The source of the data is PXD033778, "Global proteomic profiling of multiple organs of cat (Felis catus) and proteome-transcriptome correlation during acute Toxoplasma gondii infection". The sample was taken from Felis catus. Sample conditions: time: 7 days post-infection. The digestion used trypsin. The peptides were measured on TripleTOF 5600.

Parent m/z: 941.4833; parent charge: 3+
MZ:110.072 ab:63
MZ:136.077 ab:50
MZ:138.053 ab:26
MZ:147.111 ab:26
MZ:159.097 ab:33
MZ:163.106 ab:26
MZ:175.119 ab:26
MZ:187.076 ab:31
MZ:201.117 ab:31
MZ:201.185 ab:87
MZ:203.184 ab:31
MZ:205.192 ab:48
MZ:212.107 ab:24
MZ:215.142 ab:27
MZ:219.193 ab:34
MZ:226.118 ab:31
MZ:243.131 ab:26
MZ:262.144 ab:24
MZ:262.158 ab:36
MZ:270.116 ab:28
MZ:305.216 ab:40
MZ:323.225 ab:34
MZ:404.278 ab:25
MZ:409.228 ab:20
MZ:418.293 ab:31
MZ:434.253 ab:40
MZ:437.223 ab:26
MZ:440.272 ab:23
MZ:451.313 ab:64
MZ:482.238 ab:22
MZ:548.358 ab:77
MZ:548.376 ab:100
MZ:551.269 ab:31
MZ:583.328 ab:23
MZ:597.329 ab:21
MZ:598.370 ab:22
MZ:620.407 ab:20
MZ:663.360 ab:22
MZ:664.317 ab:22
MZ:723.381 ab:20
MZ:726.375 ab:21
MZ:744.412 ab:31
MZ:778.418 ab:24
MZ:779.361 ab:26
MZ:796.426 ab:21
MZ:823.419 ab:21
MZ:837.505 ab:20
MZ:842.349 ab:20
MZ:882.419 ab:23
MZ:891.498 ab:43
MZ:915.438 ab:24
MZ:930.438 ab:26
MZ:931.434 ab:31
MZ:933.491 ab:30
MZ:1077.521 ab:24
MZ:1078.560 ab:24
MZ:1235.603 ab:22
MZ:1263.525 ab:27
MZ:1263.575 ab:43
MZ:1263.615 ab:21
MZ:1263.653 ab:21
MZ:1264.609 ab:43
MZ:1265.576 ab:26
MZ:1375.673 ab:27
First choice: (itraq8)-EYFGEFGEIEAIELPMDPK(itraq8) (90%)
Mods: an iTRAQ 8-plex tag on the N-terminus and an iTRAQ 8-plex tag on K19; Formula: C116[13C]14H196N26[15N]2O39S; Theoretical neutral mass: 2821.4346 Da; Share of listed intensity explained: 23%; Cleavages seen: 8 of 18; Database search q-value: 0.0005; Order not shown by the fragments: F3-E5, G7-E8, I9-L14, P15-D17
Peak labels:
| m/z | ion |
|---|---|
| 548.376 | y2 |
| 451.313 | y1 |
| 136.077 | Imm-Y |
| 1263.575 | b8 |
| 891.498 | y5 |
| 434.253 | b1 |
| 931.434 | b5 M+1 |
| 930.438 | b5 |
| 1077.521 | b6 |
| 726.375 | b3-H2O |
| 597.329 | b2 |